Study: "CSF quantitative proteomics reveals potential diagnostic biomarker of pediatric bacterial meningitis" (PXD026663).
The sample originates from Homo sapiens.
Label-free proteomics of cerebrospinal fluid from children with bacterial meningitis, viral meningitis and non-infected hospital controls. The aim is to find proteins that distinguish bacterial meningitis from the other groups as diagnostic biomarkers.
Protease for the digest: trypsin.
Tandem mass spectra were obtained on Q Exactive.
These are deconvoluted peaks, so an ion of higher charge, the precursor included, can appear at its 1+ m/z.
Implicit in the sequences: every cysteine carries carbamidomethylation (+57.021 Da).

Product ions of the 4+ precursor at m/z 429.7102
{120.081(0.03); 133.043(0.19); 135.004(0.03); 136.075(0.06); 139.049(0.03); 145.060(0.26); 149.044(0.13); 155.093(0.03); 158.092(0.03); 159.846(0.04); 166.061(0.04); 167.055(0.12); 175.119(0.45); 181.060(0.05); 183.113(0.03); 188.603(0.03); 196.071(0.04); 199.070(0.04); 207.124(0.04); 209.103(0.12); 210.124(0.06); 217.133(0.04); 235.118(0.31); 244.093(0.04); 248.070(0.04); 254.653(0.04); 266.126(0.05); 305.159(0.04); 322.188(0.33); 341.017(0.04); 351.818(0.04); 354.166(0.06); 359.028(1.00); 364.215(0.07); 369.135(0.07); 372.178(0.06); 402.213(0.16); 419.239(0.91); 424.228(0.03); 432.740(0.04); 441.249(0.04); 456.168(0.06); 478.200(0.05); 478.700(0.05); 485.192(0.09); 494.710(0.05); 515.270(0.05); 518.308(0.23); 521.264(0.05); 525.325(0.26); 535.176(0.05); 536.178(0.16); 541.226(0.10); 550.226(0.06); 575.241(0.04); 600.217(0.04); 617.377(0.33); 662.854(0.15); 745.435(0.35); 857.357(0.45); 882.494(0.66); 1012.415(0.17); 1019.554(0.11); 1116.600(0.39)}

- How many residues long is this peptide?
  The peptide has 15 residues.

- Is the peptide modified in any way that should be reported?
  No modification to report.

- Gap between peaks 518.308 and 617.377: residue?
  The peaks are 99.069 apart, matching valine (V) with residue mass 99.068.

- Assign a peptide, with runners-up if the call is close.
  SGSCAHPHHQVVPFR
Posterior probability: 0.99

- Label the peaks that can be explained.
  [(120.081, "imm. F"), (133.043, "imm. C(cam)"), (145.060, "b2"), (158.092, "y1-NH3"), (175.119, "y1"), (207.124, "HP-CO internal"), (209.103, "AH internal"), (210.124, "y3 2+"), (235.118, "HP internal"), (248.070, "SC internal"), (266.126, "HQ internal"), (305.159, "y2-NH3"), (322.188, "y2"), (369.135, "CAH internal"), (372.178, "HPH internal"), (402.213, "y3-NH3"), (419.239, "y3"), (456.168, "SCAH internal"), (518.308, "y4"), (541.226, "b10-H2O 2+"), (550.226, "b10 2+"), (600.217, "b6"), (617.377, "y5"), (662.854, "y11 2+"), (745.435, "y6"), (882.494, "y7"), (1019.554, "y8"), (1116.600, "y9")]

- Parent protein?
  Amyloid beta precursor like protein 1 (APLP1, P51693), residues 125 to 139.

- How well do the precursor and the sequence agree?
  The calculated m/z equals 429.7100; accordingly, the error equals +0.4 ppm.

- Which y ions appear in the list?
  y1, y2, y3, y4, y5, y6, y7, y8, y9 and y11.

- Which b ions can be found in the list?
  b2, b6 and b10.